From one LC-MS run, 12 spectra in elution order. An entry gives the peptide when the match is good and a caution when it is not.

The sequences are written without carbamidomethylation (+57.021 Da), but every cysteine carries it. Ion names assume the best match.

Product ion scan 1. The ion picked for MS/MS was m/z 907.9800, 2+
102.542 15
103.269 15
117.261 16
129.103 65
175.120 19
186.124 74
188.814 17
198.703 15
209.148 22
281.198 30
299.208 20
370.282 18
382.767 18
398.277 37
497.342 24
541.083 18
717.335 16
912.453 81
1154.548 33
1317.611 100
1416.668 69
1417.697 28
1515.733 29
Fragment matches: y1 +R = 175.120; y7 = 912.453; y9 +NQ = 1154.548; y10 +Y = 1317.611; y11 +V = 1416.668; y12 +V = 1515.733; b2 +GK = 186.124; b3 +I = 299.208; b4 +V = 398.277; b5 +V = 497.342; b3-H2O = 281.198; a4 = 370.282
Peptide: GKIVVYNQPYINYSR as its M+1 isotope, 99%
Modified residues: none | Intensity explained: 69% | Protein match: Carboxypeptidase Q (CPQ, Q9Y646) | Species: Homo sapiens

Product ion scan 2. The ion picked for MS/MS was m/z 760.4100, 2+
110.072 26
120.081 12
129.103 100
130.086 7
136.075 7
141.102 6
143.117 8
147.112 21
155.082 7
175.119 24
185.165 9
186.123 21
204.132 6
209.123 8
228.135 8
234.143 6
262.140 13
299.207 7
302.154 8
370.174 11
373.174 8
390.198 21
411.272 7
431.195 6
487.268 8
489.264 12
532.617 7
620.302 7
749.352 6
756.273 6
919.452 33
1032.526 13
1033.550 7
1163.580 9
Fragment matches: y1 +K = 147.112; y2 +D = 262.140; y3 +Q = 390.198; y4 +V = 489.264; y5 +M = 620.302; y6 +E = 749.352; y8 +GI = 919.452; y9 +I = 1032.526; y10 +M = 1163.580; b2 +GK = 186.123; b5 +GLM = 487.268; y1-H2O = 129.103; y1-NH3 = 130.086; y3-NH3 = 373.174; int. KGL = 299.207; int. GLM = 302.154; int. GIEM = 431.195
Peptide: GKGLMIGIEMVQDK as its M+1 isotope, 99%
Modified residues: none | Intensity explained: 64% | Protein match: Alanine--glyoxylate aminotransferase 2, mitochondrial (AGXT2, Q9BYV1) | Species: Homo sapiens

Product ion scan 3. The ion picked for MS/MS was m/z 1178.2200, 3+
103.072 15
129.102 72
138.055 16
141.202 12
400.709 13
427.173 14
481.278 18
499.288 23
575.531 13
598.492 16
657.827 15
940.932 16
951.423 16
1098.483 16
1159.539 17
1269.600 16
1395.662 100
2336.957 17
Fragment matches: y8 = 951.423; y9 +F = 1098.483; y12 +PTV = 1395.662; b5 = 499.288; b5-H2O = 481.278
Peptide: EGAKLECGGGPWGNKGYFVQPTVFSNVTDEMR as its M+2 isotope, 40%; alternatively EGAKLECGGGPWGN(deam)KGYFVQPTVFSNVTDEMR as its M+1 isotope, 15%; alternatively something else, 45%
The extra dalton could be deamidation or an isotope peak.

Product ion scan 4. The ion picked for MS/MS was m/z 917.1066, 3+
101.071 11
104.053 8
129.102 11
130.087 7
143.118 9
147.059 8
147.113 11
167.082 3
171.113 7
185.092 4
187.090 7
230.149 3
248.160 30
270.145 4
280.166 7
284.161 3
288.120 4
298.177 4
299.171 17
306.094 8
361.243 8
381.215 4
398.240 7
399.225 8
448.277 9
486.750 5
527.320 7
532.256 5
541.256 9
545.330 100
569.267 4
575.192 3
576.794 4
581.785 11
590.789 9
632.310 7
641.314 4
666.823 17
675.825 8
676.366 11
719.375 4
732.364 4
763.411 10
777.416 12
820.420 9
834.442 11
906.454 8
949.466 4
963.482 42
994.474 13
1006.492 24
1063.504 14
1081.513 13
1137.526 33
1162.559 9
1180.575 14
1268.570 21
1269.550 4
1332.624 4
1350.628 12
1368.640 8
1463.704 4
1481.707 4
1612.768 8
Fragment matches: y1 +K = 147.113; y12 = 1180.575; y12^2 = 590.789; y13^2 +T = 641.314; y14 +S = 1368.640; y1-H2O = 129.102; y1-NH3 = 130.087; y12-H2O = 1162.559; y12-H2O^2 = 581.785; y13-H2O^2 = 632.310; y14-H2O = 1350.628; y14-H2O^2 = 675.825
Peptide: TGNTYSRNNVSSVSTTGTATDLESSAK as its M+1 isotope, 50%; alternatively something else, 50%

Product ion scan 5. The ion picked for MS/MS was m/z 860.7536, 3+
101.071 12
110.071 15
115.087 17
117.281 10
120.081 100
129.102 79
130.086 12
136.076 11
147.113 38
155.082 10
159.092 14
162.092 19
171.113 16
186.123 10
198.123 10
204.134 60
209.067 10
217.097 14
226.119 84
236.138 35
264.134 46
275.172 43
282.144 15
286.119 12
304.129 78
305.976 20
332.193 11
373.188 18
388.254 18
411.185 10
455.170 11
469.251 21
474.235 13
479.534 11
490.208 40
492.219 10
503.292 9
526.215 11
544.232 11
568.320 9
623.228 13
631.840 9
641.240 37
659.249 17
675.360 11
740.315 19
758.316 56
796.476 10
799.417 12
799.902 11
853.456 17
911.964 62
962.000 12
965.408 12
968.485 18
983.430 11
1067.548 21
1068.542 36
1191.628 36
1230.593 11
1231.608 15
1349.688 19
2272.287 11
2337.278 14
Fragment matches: y1 +K = 147.113; y2 +G = 204.134; y3 +A = 275.172; y4 +L = 388.254; y9^2 = 503.292; y11 +GE = 1191.628; y12^2 +A = 631.840; y13 +S = 1349.688; y13^2 = 675.360; y15^2 +FT = 799.417; y17^2 +PQ = 911.964; b4 = 544.232; b5 +D = 659.249; b6 +V = 758.316; b8 +PQ = 983.430; b8^2 = 492.219; y1-H2O = 129.102; y1-NH3 = 130.086; y2-H2O = 186.123; b2-H2O = 282.144; b3-H2O = 411.185; b4-H2O = 526.215; b5-H2O = 641.240; b6-H2O = 740.315; b8-H2O = 965.408; int. PQ-CO = 198.123; int. PQ = 226.119; int. PQF = 373.188; int. PQFT = 474.235; imm(Q) = 101.071; imm(F) = 120.081
Peptide: (ac)-EKEDDVPQFTSAGENFDKLLAGK, 85%; alternatively something else, 15%
Modified residues: acetylation on the N-terminus | Intensity explained: 58% | Protein match: Cytosol aminopeptidase (LAP3, P28838) | Species: Homo sapiens

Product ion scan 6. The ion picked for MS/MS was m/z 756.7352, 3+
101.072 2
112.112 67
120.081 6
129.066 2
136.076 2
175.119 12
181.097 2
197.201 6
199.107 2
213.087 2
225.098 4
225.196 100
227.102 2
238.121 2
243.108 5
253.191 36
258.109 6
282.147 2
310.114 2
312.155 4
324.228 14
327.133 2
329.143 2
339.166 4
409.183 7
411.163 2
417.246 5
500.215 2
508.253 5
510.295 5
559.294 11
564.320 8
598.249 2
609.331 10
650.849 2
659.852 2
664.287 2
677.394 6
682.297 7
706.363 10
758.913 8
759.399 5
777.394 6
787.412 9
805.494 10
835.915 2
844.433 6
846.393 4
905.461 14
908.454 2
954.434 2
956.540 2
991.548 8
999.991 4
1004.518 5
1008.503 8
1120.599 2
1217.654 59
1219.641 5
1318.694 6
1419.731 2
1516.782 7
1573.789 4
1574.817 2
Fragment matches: y1 +R = 175.119; y3 +LE = 417.246; y4 +F = 564.320; y5 +I = 677.394; y6 +K = 805.494; y8 +AD = 991.548; y9 +E = 1120.599; y10 +P = 1217.654; y10^2 = 609.331; y11 +T = 1318.694; y11^2 = 659.852; y12 +T = 1419.731; y13 +P = 1516.782; y13^2 = 758.913; y14^2 +G = 787.412; y15^2 +N = 844.433; y17^2 +GA = 908.454; y19^2 +AE = 1008.503; b2 +(+26)-II = 253.191; b3 +A = 324.228; b5 +EG = 510.295; y11-H2O^2 = 650.849; y15-NH3^2 = 835.915; y19-NH3^2 = 999.991; b16-H2O = 1573.789; a1 = 112.112; a2 = 225.196; int. GA-CO = 101.072; int. GA = 129.066; int. PT-H2O = 181.097; int. PT = 199.107; int. PE = 227.102; int. GAN = 243.108; int. AEG = 258.109; int. AEGA = 329.143; imm(F) = 120.081
Peptide: (+26)-IIAEGANGPTTPEADKIFLER, 85%; alternatively something else, 15%
Modified residues: an acetaldehyde adduct on the N-terminus | Intensity explained: 78%

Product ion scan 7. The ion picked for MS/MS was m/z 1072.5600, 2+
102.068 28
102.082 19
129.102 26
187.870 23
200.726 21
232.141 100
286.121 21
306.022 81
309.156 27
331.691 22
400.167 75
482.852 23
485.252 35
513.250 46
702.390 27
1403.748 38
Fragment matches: y2 +GR = 232.141; y14 = 1403.748; y14^2 = 702.390; b2 +(+26)-VC = 286.121; b3 +N = 400.167; b4 +L = 513.250; a4 = 485.252
Peptide: (+26)-VCNLIDSGTKEGASILLDGR, 40%; alternatively something else, 60%

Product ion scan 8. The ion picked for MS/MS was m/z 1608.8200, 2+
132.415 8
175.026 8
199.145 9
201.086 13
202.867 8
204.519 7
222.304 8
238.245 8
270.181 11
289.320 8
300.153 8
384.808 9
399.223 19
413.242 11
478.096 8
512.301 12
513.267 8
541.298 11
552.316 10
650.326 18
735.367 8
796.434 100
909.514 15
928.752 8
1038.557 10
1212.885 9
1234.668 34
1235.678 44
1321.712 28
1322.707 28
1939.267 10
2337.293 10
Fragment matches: y5 = 552.316; y7 +PF = 796.434; y8 +L = 909.514; y9 +E = 1038.557; y11 +PV = 1234.668; y12 +S = 1321.712; b2 +VV = 199.145; b3 +A = 270.181; b4 +E = 399.223; b5 +L = 512.301; int. AE = 201.086; int. VAE = 300.153; int. PFGGYK = 650.326; y11 iso1 = 1235.678; y12 iso1 = 1322.707
Peptide: VVAELQAGTCFINNYNVSPVELPFGGYKK as its M+2 isotope, 70%; alternatively VVAELQAGTCFINN(deam)YNVSPVELPFGGYKK as its M+1 isotope, 5%; alternatively VVAELQAGTCFIN(deam)NYNVSPVELPFGGYKK as its M+1 isotope, 5%; alternatively something else, 20%
The extra dalton could be deamidation or an isotope peak.

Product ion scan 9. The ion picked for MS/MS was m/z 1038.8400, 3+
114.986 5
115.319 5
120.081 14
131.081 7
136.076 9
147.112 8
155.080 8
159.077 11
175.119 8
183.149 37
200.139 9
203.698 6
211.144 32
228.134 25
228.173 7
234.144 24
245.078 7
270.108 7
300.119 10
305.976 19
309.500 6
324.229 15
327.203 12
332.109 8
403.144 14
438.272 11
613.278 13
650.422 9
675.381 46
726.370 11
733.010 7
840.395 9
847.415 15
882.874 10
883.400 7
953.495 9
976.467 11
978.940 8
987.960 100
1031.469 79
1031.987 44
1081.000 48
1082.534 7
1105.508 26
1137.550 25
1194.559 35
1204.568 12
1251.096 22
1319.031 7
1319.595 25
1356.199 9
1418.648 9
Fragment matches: y1 +K = 147.112; y2 +S = 234.144; y6 = 675.381; y8 +GD = 847.415; y9 +E = 976.467; y10 +E = 1105.508; y11 +V = 1204.568; y12 +D = 1319.595; y13 +V = 1418.648; y16^2 +GCE = 882.874; y18^2 +PL = 987.960; y19^2 +S = 1031.469; y20^2 +V = 1081.000; y21^2 +L = 1137.550; y22^2 +N = 1194.559; y23^2 +L = 1251.096; y25^2 +PL = 1356.199; b2 +AS = 159.077; b4 +ED = 403.144; b6 +PL = 613.278; b7 +L = 726.370; b8 +N = 840.395; b9 +L = 953.495; y18-H2O^2 = 978.940; b3-H2O = 270.108; a2 = 131.081; int. PL-CO = 183.149; int. LN-CO = 200.139; int. PL = 211.144; int. LN = 228.134; int. PLL = 324.229; int. NLV = 327.203; int. SED = 332.109; int. PLLN = 438.272; int. PLLNLV = 650.422
Peptide: ASEDPLLNLVSPLGCEVDVEEGDLGRDSK as its M+1 isotope, 99%
Modified residues: only the fixed ones | Intensity explained: 81% | Protein match: Probable aminopeptidase NPEPL1 (NPEPL1, Q8NDH3) | Species: Homo sapiens

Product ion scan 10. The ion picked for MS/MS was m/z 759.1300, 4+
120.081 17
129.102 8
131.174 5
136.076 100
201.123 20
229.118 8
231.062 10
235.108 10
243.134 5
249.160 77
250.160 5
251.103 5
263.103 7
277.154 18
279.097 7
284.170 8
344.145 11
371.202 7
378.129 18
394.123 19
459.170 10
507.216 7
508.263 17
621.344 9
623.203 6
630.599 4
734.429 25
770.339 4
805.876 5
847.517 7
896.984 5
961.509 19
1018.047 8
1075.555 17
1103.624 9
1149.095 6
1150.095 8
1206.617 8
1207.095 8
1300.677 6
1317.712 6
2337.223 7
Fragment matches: y2 +HK = 284.170; y3 +S = 371.202; y4 +H = 508.263; y5 +L = 621.344; y6 +L = 734.429; y7 +I = 847.517; y10 +GAQ = 1103.624; y12 +DV = 1317.712; y16^2 = 896.984; y17^2 +E = 961.509; y18^2 +I = 1018.047; y19^2 +D = 1075.555; y20^2 +F = 1149.095; y21^2 +D = 1206.617; b2 +LY = 277.154; b4 +DD = 507.216; y1-H2O = 129.102; y12-NH3 = 1300.677; a2 = 249.160; int. DI-CO = 201.123; int. DI = 229.118; int. DD = 231.062; int. DF-CO = 235.108; int. IE = 243.134; int. YD-CO = 251.103; int. DF = 263.103; int. YD = 279.097; int. DDI = 344.145; int. DFD = 378.129; int. YDD = 394.123; int. DDID = 459.170; imm(F) = 120.081; imm(Y) = 136.076
Peptide: LYDDIDFDIEEFAKDVGAQILLHSHK as its M+2 isotope, 99%
Modified residues: none | Intensity explained: 91% | Protein match: Cytosolic non-specific dipeptidase (CNDP2, Q96KP4) | Species: Homo sapiens

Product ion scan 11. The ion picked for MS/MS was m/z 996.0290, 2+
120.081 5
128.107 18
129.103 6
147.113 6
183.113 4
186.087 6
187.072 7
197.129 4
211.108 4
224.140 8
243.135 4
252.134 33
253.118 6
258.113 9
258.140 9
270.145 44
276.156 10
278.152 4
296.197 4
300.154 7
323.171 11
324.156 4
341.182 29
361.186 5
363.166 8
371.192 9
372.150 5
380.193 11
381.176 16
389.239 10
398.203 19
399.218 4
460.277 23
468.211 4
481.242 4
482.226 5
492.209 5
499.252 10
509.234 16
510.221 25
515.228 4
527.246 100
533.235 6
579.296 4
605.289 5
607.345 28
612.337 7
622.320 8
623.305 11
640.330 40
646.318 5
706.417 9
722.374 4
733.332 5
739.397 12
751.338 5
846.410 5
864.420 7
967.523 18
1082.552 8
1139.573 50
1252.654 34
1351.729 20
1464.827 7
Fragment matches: none made
Peptide: unknown

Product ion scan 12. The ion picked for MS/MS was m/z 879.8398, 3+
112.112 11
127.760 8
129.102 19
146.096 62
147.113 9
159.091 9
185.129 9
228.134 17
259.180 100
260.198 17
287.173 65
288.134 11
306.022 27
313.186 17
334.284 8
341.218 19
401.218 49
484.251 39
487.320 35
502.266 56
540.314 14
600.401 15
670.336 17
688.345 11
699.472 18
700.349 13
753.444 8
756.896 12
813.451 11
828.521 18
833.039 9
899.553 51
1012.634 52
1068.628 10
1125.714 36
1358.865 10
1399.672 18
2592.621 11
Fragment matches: y1 +K = 147.113; y2 +I = 260.198; y4 +NI = 487.320; y5 +I = 600.401; y6 +V = 699.472; y7 +E = 828.521; y8 +A = 899.553; y9 +L = 1012.634; y10 +L = 1125.714; y19^2 = 1068.628; b2 +(+26)-IF = 287.173; b3 +N = 401.218; b4 +T = 502.266; b5 +W = 688.345; b12^2 = 700.349; b13^2 +L = 756.896; b14^2 +L = 813.451; y1-H2O = 129.102; b4-H2O = 484.251; b5-H2O = 670.336; a1 = 112.112; a2 = 259.180; int. LA = 185.129; int. NL = 228.134; int. TW = 288.134; int. PSK = 313.186; int. NLL = 341.218; int. PSKNL = 540.314; imm(W) = 159.091
Peptide: (+26)-IFNTWLGDPSKNLLLAEVINIIK, 90%
Modified residues: an acetaldehyde adduct on the N-terminus | Intensity explained: 82% | Protein match: 4-aminobutyrate aminotransferase, mitochondrial (ABAT, P80404) | Species: Homo sapiens

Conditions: The sample was taken from Homo sapiens. Sample details: run type: fraction series; material: kidney cortex biopsy, pooled; fraction: gel slice 13. Cleaved with trypsin. Measurements were performed with Q Exactive HF as the instrument.